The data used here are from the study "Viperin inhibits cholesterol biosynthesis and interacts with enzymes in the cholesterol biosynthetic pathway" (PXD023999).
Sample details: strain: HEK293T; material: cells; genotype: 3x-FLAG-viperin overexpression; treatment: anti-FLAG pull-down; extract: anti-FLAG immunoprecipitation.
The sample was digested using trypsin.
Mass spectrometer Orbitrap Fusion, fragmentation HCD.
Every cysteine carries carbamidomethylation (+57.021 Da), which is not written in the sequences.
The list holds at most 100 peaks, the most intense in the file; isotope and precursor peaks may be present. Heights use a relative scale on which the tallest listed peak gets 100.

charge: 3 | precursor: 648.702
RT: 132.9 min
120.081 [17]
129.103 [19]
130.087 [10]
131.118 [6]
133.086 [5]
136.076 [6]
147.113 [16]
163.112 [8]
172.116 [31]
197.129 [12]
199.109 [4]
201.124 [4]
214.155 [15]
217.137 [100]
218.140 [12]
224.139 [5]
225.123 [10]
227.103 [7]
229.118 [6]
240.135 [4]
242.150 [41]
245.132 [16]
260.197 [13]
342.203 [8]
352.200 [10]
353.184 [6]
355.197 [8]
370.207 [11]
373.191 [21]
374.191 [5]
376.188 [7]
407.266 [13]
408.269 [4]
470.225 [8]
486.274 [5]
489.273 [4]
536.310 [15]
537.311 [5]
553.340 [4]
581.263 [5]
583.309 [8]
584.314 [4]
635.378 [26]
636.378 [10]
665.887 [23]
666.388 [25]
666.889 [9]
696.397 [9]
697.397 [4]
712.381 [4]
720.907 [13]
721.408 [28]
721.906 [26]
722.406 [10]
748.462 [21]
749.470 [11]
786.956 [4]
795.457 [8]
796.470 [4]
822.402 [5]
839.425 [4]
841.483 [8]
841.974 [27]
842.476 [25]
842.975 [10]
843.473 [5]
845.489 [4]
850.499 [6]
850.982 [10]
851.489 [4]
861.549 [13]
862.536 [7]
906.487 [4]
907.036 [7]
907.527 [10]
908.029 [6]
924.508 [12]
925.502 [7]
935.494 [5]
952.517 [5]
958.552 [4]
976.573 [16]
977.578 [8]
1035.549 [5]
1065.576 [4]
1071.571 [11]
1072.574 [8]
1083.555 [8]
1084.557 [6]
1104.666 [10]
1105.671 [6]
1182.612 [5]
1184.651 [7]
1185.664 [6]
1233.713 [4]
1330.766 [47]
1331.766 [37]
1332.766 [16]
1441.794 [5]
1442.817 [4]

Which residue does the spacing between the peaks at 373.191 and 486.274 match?
Gap 113.083: leucine or isoleucine (L/I), residue mass 113.084.

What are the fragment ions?
y1	147.113
y2	260.197
y3	407.266
y4	536.310
y5	635.378
y6	748.462
y7	861.549
y8	976.573
y9	1104.666
y10	1233.713
y11	1330.766
y11^2	665.887
y15^2	907.036
b2	245.132
b3	373.191
b4	486.274
b9	1083.555
y1-H2O	129.103
y1-NH3	130.087
y8-H2O	958.552
y12-NH3	1441.794
y12-H2O^2	720.907
y12-NH3^2	721.408
y14-H2O^2	841.483
y14-NH3^2	841.974
a2	217.137
PE-CO internal	199.109
DI-CO internal	201.124
LQ-CO internal	214.155
PE internal	227.103
DI internal	229.118
LQ internal	242.150
DII internal	342.203
PEK internal	355.197
QIQ internal	370.207
VEF internal	376.188
PEKD internal	470.225
IVEF internal	489.273
PEKDI internal	583.309
PEKDII internal	696.397
F immonium	120.081
a2 M+1	218.140
b3 M+1	374.191
y3 M+1	408.269
y4 M+1	537.311
PEKDI internal M+1	584.314
y5 M+1	636.378
y11^2 M+1	666.388
y11^2 M+2	666.889
PEKDII internal M+1	697.397
y12-NH3^2 M+1	721.906
y12-NH3^2 M+2	722.406
y6 M+1	749.470
y14-NH3^2 M+1	842.476
y14-NH3^2 M+2	842.975
y14-NH3^2 M+3	843.473
y8 M+1	977.578
b9 M+1	1084.557
y9 M+1	1105.671
y11 M+1	1331.766
y11 M+2	1332.766

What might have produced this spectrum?
MLQIQPEKDIIVEFIK (very high)